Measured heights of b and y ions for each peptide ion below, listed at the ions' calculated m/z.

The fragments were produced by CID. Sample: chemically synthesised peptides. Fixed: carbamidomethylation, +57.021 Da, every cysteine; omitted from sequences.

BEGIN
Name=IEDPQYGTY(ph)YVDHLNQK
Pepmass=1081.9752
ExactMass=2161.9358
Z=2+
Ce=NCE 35
389.214 ... 2% = y3
502.298 ... 3% = y4
583.272 ... 2% = b5
639.357 ... 7% = y5
746.336 ... 7% = b6
754.384 ... 5% = y6
790.843 ... 4% = y12 2+
803.357 ... 2% = b7
831.330 ... 2% = b13 2+
853.453 ... 3% = y7
854.872 ... 14% = y13 2+
887.872 ... 2% = b14 2+
903.398 ... 100% = y14 2+
904.405 ... 18% = b8
944.893 ... 1% = b15 2+
960.912 ... 17% = y15 2+
1008.922 ... 3% = b16 2+
1016.516 ... 8% = y8
1025.433 ... 4% = y16 2+
1147.434 ... 2% = b9
1259.546 ... 3% = y9
1310.498 ... 1% = b10
1360.593 ... 2% = y10
1409.566 ... 2% = b11
1417.615 ... 12% = y11
1524.593 ... 2% = b12
1580.678 ... 5% = y12
1661.652 ... 3% = b13
1774.736 ... 2% = b14
1888.779 ... 1% = b15
END

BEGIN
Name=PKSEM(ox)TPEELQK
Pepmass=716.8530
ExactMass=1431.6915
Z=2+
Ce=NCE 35
226.155 ... 21% = b2
275.171 ... 5% = y2
313.187 ... 4% = b3
388.255 ... 23% = y3
442.230 ... 14% = b4
517.298 ... 32% = y4
523.229 ... 4% = b9 2+
560.763 ... 2% = y9 2+
579.771 ... 12% = b10 2+
589.265 ... 12% = b5
604.279 ... 2% = y10 2+
643.800 ... 21% = b11 2+
646.341 ... 5% = y5
668.327 ... 28% = y11 2+
690.313 ... 39% = b6
743.393 ... 67% = y6
844.441 ... 30% = y7
916.408 ... 23% = b8
991.477 ... 32% = y8
1045.451 ... 37% = b9
1120.519 ... 16% = y9
1158.535 ... 37% = b10
1207.551 ... 100% = y10
1286.593 ... 30% = b11
END

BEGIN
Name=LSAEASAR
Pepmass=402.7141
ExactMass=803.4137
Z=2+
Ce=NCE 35
175.119 ... 12% = y1
201.123 ... 41% = b2
202.616 ... 3% = y4 2+
246.156 ... 5% = y2
267.138 ... 2% = y5 2+
272.160 ... 11% = b3
302.656 ... 14% = y6 2+
333.188 ... 15% = y3
346.172 ... 5% = y7 2+
472.240 ... 8% = b5
533.268 ... 29% = y5
559.272 ... 3% = b6
604.305 ... 100% = y6
630.309 ... 2% = b7
691.337 ... 21% = y7
END

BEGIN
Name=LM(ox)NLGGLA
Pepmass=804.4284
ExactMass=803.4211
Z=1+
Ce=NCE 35
261.127 ... 4% = b2
375.170 ... 13% = b3
430.266 ... 4% = y5
488.254 ... 19% = b4
544.309 ... 28% = y6
545.275 ... 9% = b5
602.297 ... 19% = b6
691.344 ... 2% = y7
715.381 ... 100% = b7
END

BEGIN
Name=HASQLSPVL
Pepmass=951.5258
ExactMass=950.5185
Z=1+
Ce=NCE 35
296.135 ... 2% = b3
328.223 ... 9% = y3
415.255 ... 5% = y4
424.194 ... 9% = b4
537.278 ... 36% = b5
624.310 ... 100% = b6
656.398 ... 3% = y6
721.363 ... 4% = b7
743.430 ... 10% = y7
814.467 ... 2% = y8
820.431 ... 75% = b8
END

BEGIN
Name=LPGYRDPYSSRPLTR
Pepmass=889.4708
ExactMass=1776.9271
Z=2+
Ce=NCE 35
486.303 ... 7% = y4
538.796 ... 2% = y9 2+
587.330 ... 8% = b5
596.309 ... 2% = y10 2+
642.405 ... 4% = y5
646.823 ... 4% = b11 2+
674.360 ... 5% = y11 2+
702.357 ... 100% = b6
729.437 ... 2% = y6
751.891 ... 2% = b13 2+
755.892 ... 2% = y12 2+
784.402 ... 25% = y13 2+
802.415 ... 19% = b14 2+
816.469 ... 4% = y7
832.929 ... 2% = y14 2+
979.532 ... 4% = y8
1076.585 ... 71% = y9
1191.612 ... 7% = y10
1292.638 ... 4% = b11
1603.823 ... 2% = b14
END

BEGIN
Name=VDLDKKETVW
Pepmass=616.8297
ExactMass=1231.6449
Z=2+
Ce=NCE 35
205.097 ... 15% = y1
215.103 ... 11% = b2
304.166 ... 6% = y2
328.187 ... 5% = b3
395.727 ... 9% = y6 2+
405.213 ... 2% = y3
414.727 ... 2% = b7 2+
443.214 ... 15% = b4
453.240 ... 3% = y7 2+
465.251 ... 4% = b8 2+
509.782 ... 100% = y8 2+
514.785 ... 37% = b9 2+
534.256 ... 3% = y4
567.295 ... 31% = y9 2+
571.309 ... 6% = b5
662.351 ... 11% = y5
699.404 ... 3% = b6
790.446 ... 20% = y6
828.446 ... 8% = b7
905.473 ... 13% = y7
929.494 ... 19% = b8
1018.557 ... 5% = y8
1028.562 ... 35% = b9
END

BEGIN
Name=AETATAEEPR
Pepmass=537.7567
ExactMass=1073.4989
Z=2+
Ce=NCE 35
175.119 ... 5% = y1
201.087 ... 23% = b2
272.172 ... 52% = y2
301.151 ... 4% = y5 2+
302.135 ... 21% = b3
351.674 ... 4% = y6 2+
373.172 ... 27% = b4
401.214 ... 52% = y3
437.717 ... 96% = y8 2+
474.219 ... 43% = b5
502.238 ... 29% = y9 2+
530.257 ... 82% = y4
545.257 ... 11% = b6
601.294 ... 71% = y5
674.299 ... 27% = b7
702.342 ... 100% = y6
773.379 ... 39% = y7
803.342 ... 32% = b8
874.427 ... 84% = y8
900.395 ... 2% = b9
END

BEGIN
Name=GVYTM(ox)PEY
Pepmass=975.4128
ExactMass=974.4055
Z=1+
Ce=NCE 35
408.177 ... 42% = y3
421.208 ... 3% = b4
555.212 ... 13% = y4
568.244 ... 100% = b5
656.260 ... 15% = y5
665.296 ... 2% = b6
794.339 ... 24% = b7
819.323 ... 24% = y6
END

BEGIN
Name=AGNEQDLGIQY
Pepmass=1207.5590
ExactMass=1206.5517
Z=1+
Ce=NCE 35
372.151 ... 4% = b4
423.224 ... 2% = y3
480.245 ... 2% = y4
500.210 ... 7% = b5
593.329 ... 9% = y5
615.237 ... 12% = b6
708.356 ... 9% = y6
728.321 ... 29% = b7
785.342 ... 20% = b8
836.415 ... 9% = y7
898.427 ... 100% = b9
965.457 ... 2% = y8
1026.485 ... 72% = b10
1079.500 ... 2% = y9
END

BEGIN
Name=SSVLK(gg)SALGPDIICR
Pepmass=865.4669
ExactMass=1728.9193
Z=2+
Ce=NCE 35
274.140 ... 2% = b3
335.150 ... 5% = y2
387.224 ... 3% = b4
448.234 ... 10% = y3
561.318 ... 10% = y4
629.362 ... 19% = b5
672.359 ... 7% = y11 2+
676.345 ... 1% = y5
698.396 ... 3% = b13 2+
716.394 ... 8% = b6
728.901 ... 12% = y12 2+
773.397 ... 37% = y6
778.411 ... 5% = b14 2+
787.431 ... 13% = b7
830.419 ... 100% = y7
900.515 ... 36% = b8
943.503 ... 33% = y8
957.536 ... 17% = b9
1014.540 ... 18% = y9
1101.572 ... 47% = y10
1169.616 ... 4% = b11
1282.700 ... 7% = b12
1343.710 ... 6% = y11
1395.784 ... 6% = b13
1456.794 ... 1% = y12
1555.815 ... 3% = b14
END

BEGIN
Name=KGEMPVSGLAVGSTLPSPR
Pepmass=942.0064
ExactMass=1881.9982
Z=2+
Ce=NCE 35
315.166 ... 2% = b3
359.204 ... 2% = y3
446.207 ... 15% = b4
456.257 ... 23% = y4
457.259 ... 6% = y9 2+
485.755 ... 1% = b10 2+
535.289 ... 1% = b11 2+
543.260 ... 2% = b5
569.341 ... 9% = y5
607.316 ... 2% = b13 2+
642.328 ... 10% = b6
670.388 ... 7% = y6
670.880 ... 3% = y14 2+
714.382 ... 2% = b15 2+
719.407 ... 9% = y15 2+
729.360 ... 9% = b7
757.420 ... 11% = y7
784.927 ... 5% = y16 2+
786.381 ... 6% = b8
806.424 ... 1% = b17 2+
814.442 ... 61% = y8
849.448 ... 4% = y17 2+
854.951 ... 3% = b18 2+
877.959 ... 6% = y18 2+
899.466 ... 19% = b9
913.510 ... 45% = y9
970.503 ... 14% = b10
984.547 ... 41% = y10
1069.571 ... 24% = b11
1097.631 ... 12% = y11
1126.593 ... 5% = b12
1154.653 ... 37% = y12
1213.625 ... 4% = b13
1241.685 ... 50% = y13
1314.672 ... 5% = b14
1340.753 ... 9% = y14
1427.756 ... 18% = b15
1437.806 ... 100% = y15
1524.809 ... 1% = b16
1568.846 ... 8% = y16
1611.841 ... 2% = b17
1708.894 ... 2% = b18
1754.911 ... 4% = y18
END

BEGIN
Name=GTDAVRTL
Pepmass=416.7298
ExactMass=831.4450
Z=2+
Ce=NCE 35
132.102 ... 3% = y1
159.076 ... 27% = b2
233.150 ... 24% = y2
244.663 ... 1% = y4 2+
274.103 ... 15% = b3
337.695 ... 63% = y6 2+
345.140 ... 60% = b4
351.182 ... 6% = b7 2+
388.219 ... 12% = y7 2+
389.251 ... 75% = y3
444.209 ... 37% = b5
488.319 ... 100% = y4
559.356 ... 37% = y5
600.310 ... 25% = b6
674.383 ... 95% = y6
701.358 ... 18% = b7
END